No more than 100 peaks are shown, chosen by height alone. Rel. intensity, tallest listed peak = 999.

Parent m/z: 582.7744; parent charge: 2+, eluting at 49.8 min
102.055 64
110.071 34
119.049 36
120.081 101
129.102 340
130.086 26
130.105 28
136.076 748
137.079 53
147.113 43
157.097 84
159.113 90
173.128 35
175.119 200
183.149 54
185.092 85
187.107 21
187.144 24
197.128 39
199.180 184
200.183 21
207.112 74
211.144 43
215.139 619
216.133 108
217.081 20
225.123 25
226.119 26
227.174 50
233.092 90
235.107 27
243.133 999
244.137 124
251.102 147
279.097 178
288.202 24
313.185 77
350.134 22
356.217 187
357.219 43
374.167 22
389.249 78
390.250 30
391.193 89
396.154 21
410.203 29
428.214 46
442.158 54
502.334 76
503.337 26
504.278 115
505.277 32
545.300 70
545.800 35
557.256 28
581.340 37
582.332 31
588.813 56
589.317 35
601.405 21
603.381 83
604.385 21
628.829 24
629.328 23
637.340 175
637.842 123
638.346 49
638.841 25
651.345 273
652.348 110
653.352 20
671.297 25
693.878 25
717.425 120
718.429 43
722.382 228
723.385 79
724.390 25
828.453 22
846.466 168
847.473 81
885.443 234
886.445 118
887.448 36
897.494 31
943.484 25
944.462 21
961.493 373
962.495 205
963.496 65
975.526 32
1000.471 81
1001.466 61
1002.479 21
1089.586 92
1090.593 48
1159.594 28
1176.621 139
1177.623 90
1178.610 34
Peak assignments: y_1 +K at 147.11; y_4 +QQT at 504.28; y_6 +FA at 722.38; y_7 +Y at 885.44; y_8 +D at 1000.47; b_2 +YD at 279.10; b_3 +Y at 442.16; y_1-H2O at 129.10; y_1-NH3 at 130.09; a_2 at 251.10; imm(F) at 120.08; imm(Y) at 136.08; y_1-H2O iso1 at 130.11; imm(Y) iso1 at 137.08; y_4 iso1 at 505.28; y_6 iso1 at 723.39; y_6 iso2 at 724.39; y_7 iso1 at 886.45; y_7 iso2 at 887.45; y_8 iso1 at 1001.47; y_8 iso2 at 1002.48
Candidates:
- YDYFAQQTK via the M+1 peak	0.65
Measured neutral mass: 1163.534 Da (M+1 peak)

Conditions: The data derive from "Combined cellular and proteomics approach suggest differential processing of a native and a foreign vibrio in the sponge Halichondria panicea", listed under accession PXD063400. Experimental condition: organism: Halichondria panicea; material: dissociated sponge cells. The protein sample was treated with trypsin for digestion. The peptide ions were fragmented by HCD; the mass spectrometer was Q Exactive Plus.